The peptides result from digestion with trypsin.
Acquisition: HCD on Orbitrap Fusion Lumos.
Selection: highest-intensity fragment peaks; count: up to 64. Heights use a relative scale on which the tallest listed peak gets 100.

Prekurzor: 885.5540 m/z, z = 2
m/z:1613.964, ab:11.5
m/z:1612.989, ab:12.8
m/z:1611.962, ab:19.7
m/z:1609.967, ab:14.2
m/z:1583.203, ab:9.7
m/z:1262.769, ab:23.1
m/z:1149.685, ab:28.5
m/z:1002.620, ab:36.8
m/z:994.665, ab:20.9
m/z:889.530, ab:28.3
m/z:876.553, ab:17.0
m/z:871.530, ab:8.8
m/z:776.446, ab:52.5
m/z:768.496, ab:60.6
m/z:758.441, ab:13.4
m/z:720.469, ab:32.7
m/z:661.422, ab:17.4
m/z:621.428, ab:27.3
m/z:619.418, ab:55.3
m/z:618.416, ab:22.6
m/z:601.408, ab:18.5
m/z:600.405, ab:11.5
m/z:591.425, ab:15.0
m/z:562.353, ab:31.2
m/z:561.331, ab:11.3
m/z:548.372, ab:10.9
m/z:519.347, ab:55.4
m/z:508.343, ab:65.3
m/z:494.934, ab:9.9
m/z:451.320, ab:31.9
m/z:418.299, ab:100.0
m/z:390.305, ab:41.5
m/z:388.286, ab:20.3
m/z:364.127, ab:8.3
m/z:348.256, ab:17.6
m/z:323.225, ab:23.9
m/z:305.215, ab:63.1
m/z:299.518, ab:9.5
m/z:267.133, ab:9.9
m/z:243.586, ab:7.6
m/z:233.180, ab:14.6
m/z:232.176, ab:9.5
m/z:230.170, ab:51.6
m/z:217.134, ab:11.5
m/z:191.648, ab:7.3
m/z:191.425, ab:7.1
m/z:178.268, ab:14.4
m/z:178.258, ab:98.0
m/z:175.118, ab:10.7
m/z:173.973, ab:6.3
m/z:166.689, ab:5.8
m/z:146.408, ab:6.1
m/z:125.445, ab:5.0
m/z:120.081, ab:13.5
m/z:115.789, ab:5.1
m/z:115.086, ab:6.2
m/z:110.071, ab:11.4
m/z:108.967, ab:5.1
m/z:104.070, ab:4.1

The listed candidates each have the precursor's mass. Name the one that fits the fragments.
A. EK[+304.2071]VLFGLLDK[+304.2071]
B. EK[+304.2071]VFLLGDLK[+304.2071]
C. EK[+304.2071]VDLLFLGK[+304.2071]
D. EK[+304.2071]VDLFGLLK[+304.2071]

C (EK[+304.2071]VDLLFLGK[+304.2071]). For the b and y ions, the match counts are 3 for A, 3 for B, 12 for C and 6 for D.

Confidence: secure
Interpreted peaks: immonium F 120.081 | intact tag 305.215 | y1 451.320 | y2 508.343 | b2 562.353 | y3 621.428 | b3 661.422 | b4-H2O 758.441 | y4 768.496 | b4 776.446 | b5-H2O 871.530 | p-H2O^2 876.553 | b5 889.530 | y6 994.665 | b6 1002.620 | b7 1149.685 | b8 1262.769